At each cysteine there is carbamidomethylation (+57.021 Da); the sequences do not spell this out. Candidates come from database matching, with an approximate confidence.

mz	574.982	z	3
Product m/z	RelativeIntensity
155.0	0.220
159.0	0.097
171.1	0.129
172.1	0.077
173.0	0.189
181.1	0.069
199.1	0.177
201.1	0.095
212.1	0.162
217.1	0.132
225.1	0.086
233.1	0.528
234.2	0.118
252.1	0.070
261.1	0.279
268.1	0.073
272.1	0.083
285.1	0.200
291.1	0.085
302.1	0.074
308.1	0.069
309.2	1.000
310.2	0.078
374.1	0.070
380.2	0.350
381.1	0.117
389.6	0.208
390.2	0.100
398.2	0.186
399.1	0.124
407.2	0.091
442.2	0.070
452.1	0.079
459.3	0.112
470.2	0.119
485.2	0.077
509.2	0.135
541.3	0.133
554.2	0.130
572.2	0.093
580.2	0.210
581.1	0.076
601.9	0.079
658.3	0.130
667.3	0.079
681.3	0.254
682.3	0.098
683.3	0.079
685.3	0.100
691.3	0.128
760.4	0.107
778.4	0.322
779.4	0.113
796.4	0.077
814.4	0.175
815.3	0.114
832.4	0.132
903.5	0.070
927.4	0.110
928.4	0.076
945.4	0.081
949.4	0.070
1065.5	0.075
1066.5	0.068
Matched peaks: y2 at 212.1, y3 at 309.2, y4 at 380.2, y5 at 509.2, y6 at 580.2, y7 at 681.3, y8 at 778.4, y8++ at 389.6, y11 at 1065.5, y12++ at 601.9, b2 at 261.1, b3 at 374.1, b5 at 658.3, b7 at 832.4, b8 at 945.4, b10++ at 572.2, y8-H2O at 760.4, y15-H2O++ at 796.4, b7-H2O at 814.4, b8-H2O at 927.4, a2 at 233.1, y1 or y3++ at 155.0, y3-H2O or y6++ at 291.1, y4 isotope at 381.1, y6 isotope at 581.1, y7 isotope at 682.3, y8 isotope at 779.4, b7-H2O isotope at 815.3, b8-H2O isotope at 928.4
Top candidate: LFIFHSSLPTAEAPGK(+8.01) [0.99]
Formula: C75[13C]6H123N17[15N]2O22
Share of listed intensity explained: 60%
Bonds covered: 12 of 15
Species: Homo sapiens
Order not fixed by the main ion series: L1-F2, G15-K16

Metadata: The sample analysed here came from Homo sapiens. Instrument of acquisition: Orbitrap Fusion. Fragment tolerance: 0.5 m/z.